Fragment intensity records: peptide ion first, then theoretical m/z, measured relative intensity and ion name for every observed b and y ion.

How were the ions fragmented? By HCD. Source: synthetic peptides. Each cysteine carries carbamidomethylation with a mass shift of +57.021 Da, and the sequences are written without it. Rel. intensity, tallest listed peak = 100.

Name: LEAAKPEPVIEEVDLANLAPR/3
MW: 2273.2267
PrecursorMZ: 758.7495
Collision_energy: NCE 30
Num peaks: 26
175.119 36 y1
243.134 75 b2
272.172 100 y2
314.171 21 b3
343.209 68 y3
385.208 18 b4
418.729 13 b8++
456.293 15 y4
468.263 11 b9++
513.303 13 b5
524.805 9 b10++
570.336 64 y5
589.327 28 b11++
641.373 88 y6
653.848 23 b12++
739.398 31 b7
754.457 40 y7
760.896 10 b14++
869.484 92 y8
935.520 68 b9
966.520 16 b18++
968.552 37 y9
1048.604 24 b10
1097.595 24 y10
1226.638 13 y11
1306.689 18 b12

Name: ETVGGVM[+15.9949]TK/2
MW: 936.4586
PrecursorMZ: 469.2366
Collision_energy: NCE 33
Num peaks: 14
147.113 5 y1
231.098 10 b2
247.636 1 y4++
248.160 9 y2
276.147 1 y5++
304.657 1 y6++
354.191 3 y7++
395.196 18 y3
494.264 6 y4
543.277 1 b6
551.286 20 y5
608.307 100 y6
707.376 26 y7
808.423 2 y8

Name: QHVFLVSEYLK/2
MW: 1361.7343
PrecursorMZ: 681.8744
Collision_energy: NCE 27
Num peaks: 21
147.113 22 y1
260.197 15 y2
266.125 39 b2
320.171 10 y5++
365.193 33 b3
423.260 15 y3
512.262 3 b4
552.303 8 y4
617.845 23 y10++
625.346 4 b5
639.335 52 y5
724.414 4 b6
738.403 50 y6
811.446 1 b7
851.487 46 y7
940.489 3 b8
998.556 100 y8
1097.624 78 y9
1103.552 5 b9
1216.636 3 b10
1234.683 2 y10

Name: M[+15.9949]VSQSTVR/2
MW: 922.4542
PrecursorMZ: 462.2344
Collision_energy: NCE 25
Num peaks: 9
175.119 10 y1
247.111 32 b2
274.187 6 y2
334.143 14 b3
375.235 9 y3
462.267 23 y4
590.326 29 y5
677.358 100 y6
776.426 14 y7

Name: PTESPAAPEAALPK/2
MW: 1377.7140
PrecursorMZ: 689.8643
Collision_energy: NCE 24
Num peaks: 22
147.113 7 y1
199.108 38 b2
244.166 54 y2
328.150 29 b3
357.250 4 y3
415.182 73 b4
482.777 19 y10++
499.324 4 y5
512.235 3 b5
526.293 4 y11++
583.272 8 b6
641.338 6 y13++
654.309 24 b7
725.419 45 y7
796.456 12 y8
867.493 7 y9
964.546 100 y10
1022.479 5 b11
1051.578 41 y11
1135.563 18 b12
1180.621 29 y12
1281.668 7 y13

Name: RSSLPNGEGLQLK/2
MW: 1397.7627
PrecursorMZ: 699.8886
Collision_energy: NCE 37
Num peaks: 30
147.113 48 y1
244.140 3 b2
260.197 42 y2
328.180 2 b6++
331.172 6 b3
356.690 6 b7++
388.255 11 y3
421.212 8 b8++
444.257 55 b4
449.723 13 b9++
501.340 3 y4
506.265 2 b10++
541.309 5 b5
558.361 12 y5
570.294 2 b11++
626.836 2 b12++
655.352 22 b6
687.404 1 y6
712.374 18 b7
744.425 4 y7
841.416 37 b8
858.468 2 y8
898.438 100 b9
955.521 11 y9
1011.522 63 b10
1068.605 1 y10
1139.580 57 b11
1155.637 1 y11
1242.669 1 y12
1252.664 9 b12

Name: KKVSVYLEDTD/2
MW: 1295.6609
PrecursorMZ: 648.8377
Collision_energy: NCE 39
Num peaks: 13
134.045 36 y1
235.092 100 y2
257.197 41 b2
350.119 6 y3
353.218 4 b6++
356.266 31 b3
443.298 17 b4
531.795 2 b9++
542.366 36 b5
705.429 37 b6
818.513 16 b7
947.556 5 b8
1062.583 7 b9